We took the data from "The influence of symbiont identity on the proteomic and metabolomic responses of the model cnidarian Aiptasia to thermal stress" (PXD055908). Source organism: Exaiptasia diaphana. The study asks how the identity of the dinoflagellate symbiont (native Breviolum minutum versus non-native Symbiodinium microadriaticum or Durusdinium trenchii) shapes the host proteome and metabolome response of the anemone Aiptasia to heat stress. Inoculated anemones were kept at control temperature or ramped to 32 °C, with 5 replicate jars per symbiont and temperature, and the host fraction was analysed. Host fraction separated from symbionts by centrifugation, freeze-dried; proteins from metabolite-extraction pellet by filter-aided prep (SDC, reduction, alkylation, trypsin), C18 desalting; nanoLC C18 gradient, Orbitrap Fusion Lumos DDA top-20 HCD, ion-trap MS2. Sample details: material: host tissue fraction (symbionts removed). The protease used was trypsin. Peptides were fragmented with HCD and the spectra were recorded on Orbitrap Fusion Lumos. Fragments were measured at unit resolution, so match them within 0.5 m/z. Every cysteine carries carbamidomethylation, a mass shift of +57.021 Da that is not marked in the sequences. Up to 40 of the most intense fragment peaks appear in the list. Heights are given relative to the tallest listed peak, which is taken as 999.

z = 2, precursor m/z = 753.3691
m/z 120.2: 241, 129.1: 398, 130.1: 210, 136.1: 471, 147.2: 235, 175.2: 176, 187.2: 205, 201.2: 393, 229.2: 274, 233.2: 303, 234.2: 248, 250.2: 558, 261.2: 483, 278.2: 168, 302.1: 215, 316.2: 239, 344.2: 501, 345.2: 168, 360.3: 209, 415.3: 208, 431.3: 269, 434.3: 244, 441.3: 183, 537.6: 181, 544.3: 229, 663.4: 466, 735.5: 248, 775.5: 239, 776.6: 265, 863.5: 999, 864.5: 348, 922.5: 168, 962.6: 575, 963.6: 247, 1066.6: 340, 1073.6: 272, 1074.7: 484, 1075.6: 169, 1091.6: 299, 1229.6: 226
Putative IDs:
* LDDAEVSLTQAESK [99%]
Mods: none; Theoretical neutral mass: 1504.7257 Da; Residues the ladder does not order: L1-D2, T9-Q10, A11-E12
Fragment ions:
- 129.1: y1-18
- 147.2: y1
- 201.2: a2
- 229.2: b2
- 234.2: y2
- 316.2: a3
- 344.2: b3
- 415.3: b4
- 434.3: y4
- 537.6: y10-18^2
- 544.3: b5
- 663.4: y6
- 776.6: y7
- 863.5: y8
- 864.5: y8+i
- 962.6: y9
- 963.6: y9+i
- 1073.6: y10-18
- 1074.7: y10-17
- 1075.6: y10-17+i
- 1091.6: y10